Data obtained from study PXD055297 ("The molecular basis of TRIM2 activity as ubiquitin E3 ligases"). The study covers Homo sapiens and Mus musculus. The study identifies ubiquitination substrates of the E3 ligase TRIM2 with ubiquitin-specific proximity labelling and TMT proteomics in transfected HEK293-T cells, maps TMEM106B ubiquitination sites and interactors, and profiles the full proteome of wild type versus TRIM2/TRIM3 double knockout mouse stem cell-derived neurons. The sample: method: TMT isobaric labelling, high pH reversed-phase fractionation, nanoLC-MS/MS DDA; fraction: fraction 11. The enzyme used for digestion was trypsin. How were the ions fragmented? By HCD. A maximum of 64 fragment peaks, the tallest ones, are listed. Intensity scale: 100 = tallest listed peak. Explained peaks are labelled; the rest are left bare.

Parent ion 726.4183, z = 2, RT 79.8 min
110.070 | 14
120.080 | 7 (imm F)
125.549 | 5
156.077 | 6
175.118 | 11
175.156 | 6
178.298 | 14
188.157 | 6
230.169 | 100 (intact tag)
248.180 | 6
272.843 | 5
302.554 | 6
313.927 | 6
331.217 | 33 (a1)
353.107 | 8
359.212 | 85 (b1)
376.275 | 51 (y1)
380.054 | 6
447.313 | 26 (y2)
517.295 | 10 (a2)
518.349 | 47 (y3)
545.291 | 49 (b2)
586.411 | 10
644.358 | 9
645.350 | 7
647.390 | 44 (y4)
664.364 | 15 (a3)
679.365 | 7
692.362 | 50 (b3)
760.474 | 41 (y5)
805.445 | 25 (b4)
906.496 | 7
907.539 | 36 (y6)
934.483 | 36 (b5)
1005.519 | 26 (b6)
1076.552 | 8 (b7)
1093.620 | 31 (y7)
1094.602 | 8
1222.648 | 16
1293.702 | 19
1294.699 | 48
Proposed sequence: [TMT6plex]-EWFLEAAK[TMT6plex], high, 99%
Mods: a TMT 6/10/11-plex tag on the N-terminus and a TMT 6/10/11-plex tag on K8; Formula: C64[13C]8H108N12[15N]2O17; Calculated mass: 1450.8226 Da; Precursor error: -0.4 ppm; Intensity explained: 76%; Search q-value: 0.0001; Measured neutral mass: 1450.822 Da